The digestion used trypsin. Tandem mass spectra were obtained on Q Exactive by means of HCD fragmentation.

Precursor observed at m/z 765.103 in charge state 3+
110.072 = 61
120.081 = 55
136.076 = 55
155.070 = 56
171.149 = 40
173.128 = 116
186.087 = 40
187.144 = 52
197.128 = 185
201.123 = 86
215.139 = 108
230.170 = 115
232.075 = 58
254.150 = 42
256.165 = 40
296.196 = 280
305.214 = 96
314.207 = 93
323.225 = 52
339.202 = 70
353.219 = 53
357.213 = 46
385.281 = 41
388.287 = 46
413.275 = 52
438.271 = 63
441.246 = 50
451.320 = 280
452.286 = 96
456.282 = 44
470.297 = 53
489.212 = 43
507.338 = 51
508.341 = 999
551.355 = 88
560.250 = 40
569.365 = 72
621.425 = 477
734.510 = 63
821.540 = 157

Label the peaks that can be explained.
173.13 = int. TV-CO, 186.09 = int. GQ, 187.14 = a2, 197.13 = b2-H2O, 201.12 = int. TV, 215.14 = b2, 232.08 = int. AC(cam), 256.17 = int. VVG, 296.20 = b3-H2O, 305.21 = whole tag, 314.21 = b3, 357.21 = int. TVVG, 385.28 = a4, 413.28 = b4, 451.32 = y1, 452.29 = b5-H2O, 470.30 = b5, 508.34 = y2, 551.36 = b6-H2O, 569.37 = b6, 621.43 = y3, 734.51 = y4, 821.54 = y5

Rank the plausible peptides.
ITVVGVGQVGM(ox)AC(cam)AISILGK(tmtpro)
Estimated probability: 0.99

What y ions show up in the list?
y1, y2, y3, y4 and y5.